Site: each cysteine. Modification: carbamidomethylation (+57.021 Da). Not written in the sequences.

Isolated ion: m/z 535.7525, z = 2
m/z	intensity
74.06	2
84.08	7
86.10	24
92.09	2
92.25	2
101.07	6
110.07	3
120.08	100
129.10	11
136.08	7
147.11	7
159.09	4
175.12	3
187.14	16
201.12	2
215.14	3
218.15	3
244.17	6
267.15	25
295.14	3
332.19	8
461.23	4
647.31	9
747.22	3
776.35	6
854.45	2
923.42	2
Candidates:
1) FFEWENAK (prob. 99%)
Formula: C52H67N11O14 | Calculated mass: 1069.4869 Da | Intensity explained: 71% | Neutral mass: 1069.490 Da | Order not shown by the fragments: none
What each peak is: 120.08: F immonium | 267.15: a2 | 129.10: y1-18 | 647.31: y5 | 332.19: y3 | 84.08: K-17 immonium | 147.11: y1 | 776.35: y6 | 461.23: y4 | 159.09: W immonium | 218.15: y2 | 295.14: b2 | 923.42: y7 | 201.12: y2-17

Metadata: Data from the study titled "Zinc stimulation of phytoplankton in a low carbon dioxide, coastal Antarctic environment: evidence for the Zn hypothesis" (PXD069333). Proteins were digested with trypsin. Measurements were performed with Orbitrap Fusion as the instrument.